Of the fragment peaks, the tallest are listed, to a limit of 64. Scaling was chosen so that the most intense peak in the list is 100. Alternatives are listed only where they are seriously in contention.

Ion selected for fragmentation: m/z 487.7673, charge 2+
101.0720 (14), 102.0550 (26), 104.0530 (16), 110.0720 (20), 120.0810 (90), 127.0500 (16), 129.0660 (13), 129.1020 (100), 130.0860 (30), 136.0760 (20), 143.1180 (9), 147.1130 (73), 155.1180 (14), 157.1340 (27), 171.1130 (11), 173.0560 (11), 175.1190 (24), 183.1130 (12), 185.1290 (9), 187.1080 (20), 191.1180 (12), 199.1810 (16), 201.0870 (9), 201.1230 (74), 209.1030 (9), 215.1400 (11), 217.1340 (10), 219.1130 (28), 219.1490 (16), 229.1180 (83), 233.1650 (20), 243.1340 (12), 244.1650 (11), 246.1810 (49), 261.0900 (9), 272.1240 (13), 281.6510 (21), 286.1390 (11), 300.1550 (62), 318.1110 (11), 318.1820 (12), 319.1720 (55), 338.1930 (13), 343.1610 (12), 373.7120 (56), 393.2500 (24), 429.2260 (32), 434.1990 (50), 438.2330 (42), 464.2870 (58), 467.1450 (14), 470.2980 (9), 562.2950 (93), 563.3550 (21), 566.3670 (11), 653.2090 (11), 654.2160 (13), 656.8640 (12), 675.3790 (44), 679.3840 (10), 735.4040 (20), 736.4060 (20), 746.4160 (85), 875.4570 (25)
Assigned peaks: 102.0550 is E immonium, 157.1340 is int AI-28, 175.1190 is y(1), 185.1290 is int AI, 201.0870 is int EA, 201.1230 is a(2), 229.1180 is b(2), 281.6510 is y(5)^2, 300.1550 is b(3), 319.1720 is y(3), 338.1930 is y(6)^2, 373.7120 is y(7)^2, 429.2260 is y(8)-18^2, 434.1990 is y(4), 438.2330 is y(8)^2, 562.2950 is y(5), 675.3790 is y(6), 746.4160 is y(7), 875.4570 is y(8)
Best match: VEAIKDSGR (99%)
PTMs: none
Theoretical neutral mass: 973.5193 Da
Error: +0.8 ppm
Matched intensity: 47%
Cleavages seen: 7 of 8
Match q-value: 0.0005
Protein: Apolipoprotein A-I (APOA1, P15497)
Residues: 42-50
Order taken from the database: S7-G8

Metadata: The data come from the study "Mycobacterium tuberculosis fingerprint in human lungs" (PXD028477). Species listed for the study: Homo sapiens and Mycobacterium tuberculosis H37Rv. Proof-of-concept study testing whether pulmonary tuberculosis can be diagnosed from exhaled breath condensate (EBC) by detecting Mycobacterium tuberculosis lipids, lipoarabinomannan and proteins. Label-free proteomics compared individual EBCs from smear-positive adult TB patients and culture- or smear-positive children with healthy adults, healthy children and adults with bacterial pneumonia, and followed some children during anti-TB treatment. Recorded for this sample: material: exhaled breath condensate; extract: total protein, trypsin digest. The sample was digested using trypsin. MS/MS acquired on Q Exactive HF-X.